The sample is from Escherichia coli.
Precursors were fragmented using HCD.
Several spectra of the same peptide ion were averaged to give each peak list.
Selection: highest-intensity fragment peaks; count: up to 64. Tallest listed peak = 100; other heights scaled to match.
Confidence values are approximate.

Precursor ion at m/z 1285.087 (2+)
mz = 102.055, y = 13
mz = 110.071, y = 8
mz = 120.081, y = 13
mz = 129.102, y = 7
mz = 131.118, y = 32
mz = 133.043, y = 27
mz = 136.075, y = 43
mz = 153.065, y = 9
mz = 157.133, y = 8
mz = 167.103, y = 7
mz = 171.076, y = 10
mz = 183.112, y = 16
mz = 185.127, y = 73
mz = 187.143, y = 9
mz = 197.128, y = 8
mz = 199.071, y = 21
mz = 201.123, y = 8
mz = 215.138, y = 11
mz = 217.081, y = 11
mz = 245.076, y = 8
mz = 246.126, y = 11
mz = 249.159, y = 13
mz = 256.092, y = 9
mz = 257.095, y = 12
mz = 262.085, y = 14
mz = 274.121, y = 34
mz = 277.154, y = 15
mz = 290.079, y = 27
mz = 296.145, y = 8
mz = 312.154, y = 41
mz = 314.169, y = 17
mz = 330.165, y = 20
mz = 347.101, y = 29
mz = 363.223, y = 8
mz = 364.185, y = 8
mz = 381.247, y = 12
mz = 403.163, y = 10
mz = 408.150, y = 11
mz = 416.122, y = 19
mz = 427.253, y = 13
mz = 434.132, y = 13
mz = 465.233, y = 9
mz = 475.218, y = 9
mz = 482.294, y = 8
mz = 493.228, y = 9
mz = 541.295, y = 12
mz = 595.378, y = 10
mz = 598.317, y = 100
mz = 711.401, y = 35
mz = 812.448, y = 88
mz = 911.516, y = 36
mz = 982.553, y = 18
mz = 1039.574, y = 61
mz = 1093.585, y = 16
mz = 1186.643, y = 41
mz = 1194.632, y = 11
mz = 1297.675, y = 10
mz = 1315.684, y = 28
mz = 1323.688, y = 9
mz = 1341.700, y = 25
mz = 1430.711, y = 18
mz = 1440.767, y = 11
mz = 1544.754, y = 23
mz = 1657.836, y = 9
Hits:
* [Carbamidomethyl]-LCEGS[Carbamidomethyl]C[Carbamidomethyl]TLNDEFGAVTIGNIER[Carbamidomethyl] (weak, 55%)
* another sequence or form (weak, 45%)
Assignments: 102.055 (imm(E)), 120.081 (imm(F)), 133.043 (imm(C(cam))), 246.126 (a2), 274.121 (b2), 403.163 (b3)